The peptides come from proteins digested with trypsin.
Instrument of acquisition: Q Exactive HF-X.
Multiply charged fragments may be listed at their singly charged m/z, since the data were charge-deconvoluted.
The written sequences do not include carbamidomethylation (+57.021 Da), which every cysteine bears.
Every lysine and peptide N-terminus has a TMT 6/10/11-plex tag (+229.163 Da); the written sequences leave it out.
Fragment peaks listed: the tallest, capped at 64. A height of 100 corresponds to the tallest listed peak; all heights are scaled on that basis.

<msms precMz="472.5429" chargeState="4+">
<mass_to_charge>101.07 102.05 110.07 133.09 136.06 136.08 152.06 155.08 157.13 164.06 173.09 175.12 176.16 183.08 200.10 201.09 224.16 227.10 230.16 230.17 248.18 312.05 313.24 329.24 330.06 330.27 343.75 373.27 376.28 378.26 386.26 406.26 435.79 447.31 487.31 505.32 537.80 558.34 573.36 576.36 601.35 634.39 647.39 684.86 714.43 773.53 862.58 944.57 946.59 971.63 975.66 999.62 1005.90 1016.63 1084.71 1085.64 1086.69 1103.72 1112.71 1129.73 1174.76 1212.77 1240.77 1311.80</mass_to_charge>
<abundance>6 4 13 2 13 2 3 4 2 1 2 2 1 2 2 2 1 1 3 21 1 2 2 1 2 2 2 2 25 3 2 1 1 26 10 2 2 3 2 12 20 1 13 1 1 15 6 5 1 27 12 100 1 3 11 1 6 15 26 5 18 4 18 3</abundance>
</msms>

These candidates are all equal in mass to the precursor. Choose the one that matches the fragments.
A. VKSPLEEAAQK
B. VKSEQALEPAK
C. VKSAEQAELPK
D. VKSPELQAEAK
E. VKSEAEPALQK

D
A count of matched b and y ions gives 6 for A, 6 for B, 5 for C, 13 for D and 5 for E.

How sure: confident, 99%
Fragment ions:
101.07,imm. Q
102.05,imm. E
173.09,int AE-CO
183.08,int AE-H2O
200.10,int QA
201.09,int AE
224.16,y2^2+
227.10,int PE
230.17,cleaved tag
329.24,b1
343.75,b2^2+
376.28,y1
378.26,b3-H2O^2+
435.79,b4^2+
447.31,y2
558.34,y3-H2O
576.36,y3
647.39,y4
773.53,b3
971.63,a5
999.62,b5
1084.71,a6
1112.71,b6
1212.77,a7
1240.77,b7
1311.80,b8